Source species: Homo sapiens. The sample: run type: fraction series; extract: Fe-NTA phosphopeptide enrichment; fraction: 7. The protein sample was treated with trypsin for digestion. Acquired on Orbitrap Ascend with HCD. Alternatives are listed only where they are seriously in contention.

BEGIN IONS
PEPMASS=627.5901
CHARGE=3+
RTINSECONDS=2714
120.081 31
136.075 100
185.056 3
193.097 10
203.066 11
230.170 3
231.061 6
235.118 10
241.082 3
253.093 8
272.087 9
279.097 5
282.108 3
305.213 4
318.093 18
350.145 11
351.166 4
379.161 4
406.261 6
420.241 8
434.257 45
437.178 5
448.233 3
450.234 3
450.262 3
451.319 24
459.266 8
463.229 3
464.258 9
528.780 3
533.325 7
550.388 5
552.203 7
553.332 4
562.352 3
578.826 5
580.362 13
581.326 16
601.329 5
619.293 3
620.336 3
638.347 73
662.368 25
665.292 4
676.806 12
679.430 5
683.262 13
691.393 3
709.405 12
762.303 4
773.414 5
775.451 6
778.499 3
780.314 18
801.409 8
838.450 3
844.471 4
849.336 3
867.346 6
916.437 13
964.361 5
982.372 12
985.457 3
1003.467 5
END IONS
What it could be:
#1 [TMTpro]-EFGYDSPHDLDS[Phospho]D - 0.99
Theoretical neutral mass: 1879.7474 Da; Precursor mass error: +0.6 ppm; Share of listed intensity explained: 66%; Cleavages seen: 8 of 12; From protein: Probable RNA polymerase II nuclear localization protein SLC7A6OS (SLC7A6OS, Q96CW6); Position in protein: 297-309; Neutral mass: 1879.748 Da; Stretches of unproven order: P7-H8, L10-D13
Ions assigned: b1 (434.257), b2 (581.326), b3 (638.347), b4 (801.409), b5 (916.437), b6 (1003.467), b8++ (619.293), b9++ (676.806), y2-H3PO4 (203.066), y3-H3PO4 (318.093), y6-H3PO4 (683.262), y7-H3PO4 (780.314), y8-H3PO4 (867.346), y9-H3PO4 (982.372), b3-H2O (620.336), b6-H2O (985.457), a1 (406.261), a2 (553.332), a4 (773.414), internal PH (235.118), internal HD (253.093), internal YD (279.097), internal PHD (350.145), internal DSPH (437.178), internal PHDL (463.229), immonium F (120.081), immonium Y (136.075), whole tag (305.213)